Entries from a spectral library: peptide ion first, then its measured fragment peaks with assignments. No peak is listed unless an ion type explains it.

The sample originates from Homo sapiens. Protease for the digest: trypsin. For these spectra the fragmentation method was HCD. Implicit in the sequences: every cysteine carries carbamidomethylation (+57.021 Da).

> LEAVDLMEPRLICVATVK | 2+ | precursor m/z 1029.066
m/z 147.1131, abundance 50, assignment y1
m/z 201.1217, abundance 14, assignment int TV
m/z 215.1399, abundance 19, assignment a2
m/z 243.1344, abundance 60, assignment b2
m/z 246.1807, abundance 54, assignment y2
m/z 314.1712, abundance 90, assignment b3
m/z 347.2285, abundance 30, assignment y3
m/z 418.2669, abundance 16, assignment y4
m/z 510.2587, abundance 19, assignment b5-H2O
m/z 528.2657, abundance 19, assignment b5
m/z 641.3584, abundance 16, assignment b6
m/z 677.3729, abundance 14, assignment y6
m/z 765.4261, abundance 55, assignment y13++
m/z 765.9293, abundance 91, assignment y13++ iso1
m/z 901.4254, abundance 25, assignment b8
m/z 1020.5482, abundance 100, assignment p-NH3++
m/z 1156.6852, abundance 98, assignment y10
m/z 1268.6934, abundance 22, assignment y11-NH3
m/z 1416.7628, abundance 49, assignment y12
m/z 1639.8552, abundance 22, assignment b14
m/z 1640.8671, abundance 27, assignment b14 iso1
m/z 1644.9009, abundance 44, assignment y14
Chance of being right: 99%

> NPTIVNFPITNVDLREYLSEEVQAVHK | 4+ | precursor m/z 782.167
m/z 215.1390, abundance 8, assignment int TI
m/z 266.1629, abundance 12, assignment y2-H2O
m/z 284.1715, abundance 33, assignment y2
m/z 295.1399, abundance 65, assignment b3-H2O
m/z 313.1505, abundance 15, assignment b3
m/z 361.1866, abundance 11, assignment int VNF
m/z 408.2254, abundance 18, assignment b4-H2O
m/z 426.2315, abundance 13, assignment b4
m/z 454.2770, abundance 16, assignment y4
m/z 525.3013, abundance 22, assignment b5
m/z 582.3351, abundance 14, assignment y5
m/z 681.4052, abundance 38, assignment y6
m/z 769.3976, abundance 44, assignment b7-NH3
m/z 786.4187, abundance 100, assignment b7
m/z 810.4525, abundance 15, assignment y7
m/z 850.9556, abundance 14, assignment y14++
m/z 908.4554, abundance 15, assignment y15++
m/z 1015.0207, abundance 52, assignment y17++
m/z 1026.5231, abundance 22, assignment y9
m/z 1065.5565, abundance 68, assignment y18++
m/z 1170.6118, abundance 80, assignment y20++
Chance of being right: 99%

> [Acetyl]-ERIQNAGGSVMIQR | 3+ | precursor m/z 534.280
m/z 158.0923, abundance 3, assignment y1-NH3
m/z 159.1127, abundance 8, assignment int SV-CO
m/z 175.1191, abundance 11, assignment y1
m/z 186.0871, abundance 2, assignment int NA
m/z 187.1079, abundance 5, assignment int SV
m/z 208.6350, abundance 2, assignment y3++
m/z 274.1547, abundance 6, assignment y4++
m/z 286.1506, abundance 5, assignment y2-NH3
m/z 303.1776, abundance 16, assignment y2
m/z 323.6893, abundance 4, assignment y5++
m/z 328.1608, abundance 2, assignment b2
m/z 333.1719, abundance 4, assignment b5-H2O++
m/z 333.6641, abundance 2, assignment b5-NH3++
m/z 342.1768, abundance 18, assignment b5++
m/z 368.6898, abundance 4, assignment b6-H2O++
m/z 377.6954, abundance 16, assignment b6++
m/z 399.2364, abundance 2, assignment y3-NH3
m/z 406.2075, abundance 4, assignment b7++
m/z 416.2620, abundance 41, assignment y3
m/z 423.2342, abundance 2, assignment b3-H2O
m/z 441.2464, abundance 4, assignment b3
m/z 469.2283, abundance 5, assignment b9-H2O++
m/z 478.2352, abundance 2, assignment b9++
m/z 512.2905, abundance 2, assignment int RIQN
m/z 528.6090, abundance 2, assignment p-NH3+++
m/z 547.3018, abundance 100, assignment y4
m/z 551.2933, abundance 5, assignment b4-H2O
m/z 569.3038, abundance 29, assignment b4
m/z 646.3694, abundance 27, assignment y5
m/z 665.3367, abundance 5, assignment b5-H2O
m/z 666.3220, abundance 2, assignment b5-NH3
m/z 683.3465, abundance 50, assignment b5
m/z 726.3854, abundance 9, assignment a6
m/z 733.4033, abundance 15, assignment y6
m/z 754.3821, abundance 16, assignment b6
m/z 790.4240, abundance 19, assignment y7
m/z 811.4066, abundance 12, assignment b7
m/z 829.4344, abundance 12, assignment y8-H2O
m/z 840.4301, abundance 2, assignment a8
m/z 847.4462, abundance 56, assignment y8
m/z 851.4005, abundance 2, assignment b8-NH3
m/z 868.4273, abundance 18, assignment b8
m/z 918.4820, abundance 5, assignment y9
m/z 937.4514, abundance 15, assignment b9-H2O
m/z 955.4566, abundance 21, assignment b9
m/z 1026.5334, abundance 4, assignment a10
m/z 1054.5294, abundance 7, assignment b10
Chance of being right: 99%

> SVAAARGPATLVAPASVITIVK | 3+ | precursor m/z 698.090
m/z 147.1129, abundance 8, assignment y1
m/z 159.1127, abundance 17, assignment a2
m/z 169.0969, abundance 7, assignment b2-H2O
m/z 187.1077, abundance 13, assignment b2
m/z 215.1399, abundance 4, assignment int TL
m/z 238.1194, abundance 4, assignment int PAS-H2O
m/z 246.1806, abundance 3, assignment y2
m/z 256.1295, abundance 3, assignment int PAS
m/z 258.1456, abundance 5, assignment b3
m/z 329.1821, abundance 2, assignment b4
m/z 355.1982, abundance 6, assignment int PASV
m/z 359.2663, abundance 2, assignment y3
m/z 432.7404, abundance 7, assignment b10-H2O++
m/z 441.7442, abundance 7, assignment b10++
m/z 460.3126, abundance 10, assignment y4
m/z 464.2974, abundance 28, assignment y9++
m/z 468.2830, abundance 5, assignment int PASVI
m/z 489.2809, abundance 15, assignment b11-H2O++
m/z 498.2847, abundance 7, assignment b11++
m/z 499.8170, abundance 3, assignment y10++
m/z 556.3209, abundance 3, assignment b6
m/z 569.3313, abundance 9, assignment int PASVIT
m/z 573.4003, abundance 7, assignment y5
m/z 672.4666, abundance 4, assignment y6
m/z 864.4718, abundance 21, assignment b10-H2O
m/z 882.4775, abundance 39, assignment b10
m/z 909.5479, abundance 5, assignment y19-NH3++
m/z 927.5887, abundance 100, assignment y9
m/z 995.5651, abundance 62, assignment b11
m/z 998.6275, abundance 35, assignment y10
m/z 1066.6322, abundance 9, assignment a12
m/z 1094.6345, abundance 18, assignment b12
m/z 1097.6971, abundance 16, assignment y11
m/z 1137.6737, abundance 11, assignment a13
m/z 1165.6721, abundance 29, assignment b13
Chance of being right: 99%

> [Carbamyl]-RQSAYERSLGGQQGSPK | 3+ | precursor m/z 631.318
m/z 136.0757, abundance 2, assignment immonium Y
m/z 147.1127, abundance 10, assignment y1
m/z 185.0916, abundance 1, assignment int SP
m/z 200.1143, abundance 5, assignment b1
m/z 226.1554, abundance 23, assignment y2-H2O
m/z 227.1386, abundance 2, assignment y2-NH3
m/z 243.1087, abundance 2, assignment int GGQ
m/z 244.1656, abundance 82, assignment y2
m/z 331.1996, abundance 8, assignment y3
m/z 370.2076, abundance 2, assignment y4-H2O
m/z 388.2187, abundance 4, assignment y4
m/z 467.7270, abundance 6, assignment b7++
m/z 486.2387, abundance 8, assignment b4
m/z 502.2471, abundance 2, assignment b8-H2O++
m/z 502.7341, abundance 4, assignment b8-NH3++
m/z 511.2478, abundance 1, assignment b8++
m/z 511.7461, abundance 1, assignment b8++ iso1
m/z 516.2782, abundance 2, assignment y5
m/z 557.8065, abundance 7, assignment y11++
m/z 567.7869, abundance 4, assignment b9++
m/z 596.2955, abundance 6, assignment b10++
m/z 616.3046, abundance 2, assignment b11-NH3++
m/z 624.8096, abundance 10, assignment b11++
m/z 625.3147, abundance 60, assignment p-H2O+++
m/z 625.6455, abundance 100, assignment p-NH3+++
m/z 649.3068, abundance 4, assignment b5
m/z 680.3243, abundance 4, assignment b12-NH3++
m/z 688.8392, abundance 16, assignment b12++
m/z 701.3618, abundance 4, assignment y7
m/z 703.8547, abundance 2, assignment y13++
m/z 730.3596, abundance 2, assignment y14-H2O++
m/z 744.3522, abundance 2, assignment b13-NH3++
m/z 752.8670, abundance 8, assignment b13++
m/z 758.3824, abundance 12, assignment y8
m/z 761.3293, abundance 2, assignment b6-NH3
m/z 772.8689, abundance 11, assignment b14-NH3++
m/z 778.3431, abundance 8, assignment b6
m/z 781.3784, abundance 18, assignment b14++
m/z 815.8913, abundance 12, assignment b15-H2O++
m/z 816.3824, abundance 38, assignment b15-NH3++
m/z 824.8939, abundance 64, assignment b15++
m/z 846.9170, abundance 6, assignment y16++
m/z 871.4552, abundance 5, assignment y9
m/z 917.4237, abundance 2, assignment b7-NH3
m/z 958.4901, abundance 6, assignment y10
m/z 1004.4560, abundance 5, assignment b8-NH3
m/z 1117.5284, abundance 2, assignment b9-NH3
m/z 1231.5872, abundance 2, assignment b11-NH3
m/z 1359.6438, abundance 2, assignment b12-NH3
Chance of being right: 99%